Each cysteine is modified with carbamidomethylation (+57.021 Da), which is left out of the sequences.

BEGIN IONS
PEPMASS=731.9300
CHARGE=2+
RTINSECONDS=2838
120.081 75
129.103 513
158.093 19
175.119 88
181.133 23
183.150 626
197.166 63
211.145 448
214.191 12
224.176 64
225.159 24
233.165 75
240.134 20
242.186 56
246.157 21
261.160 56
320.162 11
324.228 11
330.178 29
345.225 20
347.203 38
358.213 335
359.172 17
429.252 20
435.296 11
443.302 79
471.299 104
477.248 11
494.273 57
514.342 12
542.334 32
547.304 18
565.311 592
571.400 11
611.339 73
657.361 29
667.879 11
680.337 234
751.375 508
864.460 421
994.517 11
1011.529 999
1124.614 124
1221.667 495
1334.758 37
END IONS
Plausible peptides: {"KLPIFIADAFTAR": 0.99}
Molecular formula: C70H111N17O17; Calculated monoisotopic mass: 1461.8344 Da; Error: +7.6 ppm; Matched intensity: 88%; Source protein: Phenazine biosynthesis-like domain-containing protein (PBLD, P30039); Neutral mass: 1461.845 Da; Order taken from the database: none
Labelled peaks:
120.08	imm F
158.09	y1-NH3
175.12	y1
183.15	internal LP-CO
211.15	internal LP
214.19	a2
224.18	b2-H2O
225.16	b2-NH3
233.17	internal IF-CO
242.19	b2
246.16	y2
261.16	internal IF
320.16	internal AFT
324.23	internal LPI
330.18	y3-NH3
347.20	y3
358.21	internal PIF
435.30	b4-NH3
471.30	internal LPIF
477.25	y4-NH3
494.27	y4
542.33	internal PIFIA
547.30	y5-H2O
565.31	y5
611.34	y11^2
657.36	internal PIFIAD
667.88	y12^2
680.34	y6
751.38	y7
864.46	y8
1011.53	y9
1124.61	y10
1221.67	y11
1334.76	y12

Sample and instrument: The specimen is from Homo sapiens. Proteolysis: trypsin. Fragment ions were generated by HCD.